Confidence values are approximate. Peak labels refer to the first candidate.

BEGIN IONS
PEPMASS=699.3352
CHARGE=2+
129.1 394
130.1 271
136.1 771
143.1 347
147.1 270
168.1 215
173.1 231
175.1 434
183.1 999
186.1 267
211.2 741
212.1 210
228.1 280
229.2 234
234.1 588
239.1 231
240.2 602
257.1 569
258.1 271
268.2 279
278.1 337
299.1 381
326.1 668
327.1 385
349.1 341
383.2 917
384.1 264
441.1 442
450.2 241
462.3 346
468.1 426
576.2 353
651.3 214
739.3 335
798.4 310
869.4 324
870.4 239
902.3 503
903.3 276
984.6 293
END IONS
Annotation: 147.1 y1 +K, 234.1 y2 +S, 349.1 y3 +D, 462.3 y4 +L, 576.2 y5 +N, 739.3 y6 +Y, 902.3 y7 +Y, 211.2 b2 +(-17.03)-QV, 326.1 b3 +D, 383.2 b4 +G, 129.1 y1-H2O, 183.1 a2, 136.1 imm(Y), 384.1 b4 M+1, 903.3 y7 M+1
Sequences that fit:
1. (-17.03)-QVDGIYYNLDSK - 99%
Modified residues: ammonia loss on the N-terminus | Calculated mass: 1396.6511 Da | Precursor mass error: +3.4 ppm | Matched intensity: 49% | Bond coverage: 10 of 11 | Protein match: Josephin-2 (Josd2, Q9CR30) | Location: 131-142 | Stretches of unproven order: Q1-V2

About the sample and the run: The sample was sourced from Mus musculus. Recorded for this sample: material: spinal cord lysate; extract: SDS-PAGE gel slice, in-gel trypsin digest. Instrument for these spectra: Orbitrap Fusion Lumos. Fragment m/z values are accurate only to about 0.5.